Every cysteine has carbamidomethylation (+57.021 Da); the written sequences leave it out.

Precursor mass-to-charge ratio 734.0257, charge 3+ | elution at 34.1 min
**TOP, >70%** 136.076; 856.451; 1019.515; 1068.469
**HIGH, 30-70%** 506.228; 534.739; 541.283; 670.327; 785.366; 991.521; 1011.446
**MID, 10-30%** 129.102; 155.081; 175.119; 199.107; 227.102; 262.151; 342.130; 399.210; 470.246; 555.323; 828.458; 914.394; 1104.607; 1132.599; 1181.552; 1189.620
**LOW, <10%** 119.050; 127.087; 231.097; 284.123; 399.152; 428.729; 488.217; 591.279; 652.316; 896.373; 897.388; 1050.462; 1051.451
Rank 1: GRIVETEAYLGPEDEAAHSR 99%
Modifications: none | Error: -0.2 ppm | Cleavages seen: 12 of 19 | From protein: DNA-3-methyladenine glycosylase (MPG, P29372) | Organism: Homo sapiens | Observed mass: 2199.055 Da | Residues the ladder does not order: G1-E5, T6-A8, E13-D14
Explained peaks:
internal GP-CO: 127.09
imm(Y): 136.08
internal GP: 155.08
y1: 175.12
internal PE-CO: 199.11
internal PE: 227.10
internal ET: 231.10
y2: 262.15
internal GPE: 284.12
internal PED: 342.13
internal GPED: 399.15
y3: 399.21
b8²⁺: 428.73
y4: 470.25
y9²⁺: 506.23
y10²⁺: 534.74
y5: 541.28
b5: 555.32
y11²⁺: 591.28
y6-H2O: 652.32
y6: 670.33
a8: 828.46
b8: 856.45
y8: 914.39
a9: 991.52
y9: 1011.45
b9: 1019.52
y10-H2O: 1050.46
y10-NH3: 1051.45
y10: 1068.47
a10: 1104.61
b10: 1132.60
y11: 1181.55
b11: 1189.62

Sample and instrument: Sample from Homo sapiens. Proteolysis was carried out with trypsin. The data were collected using HCD fragmentation.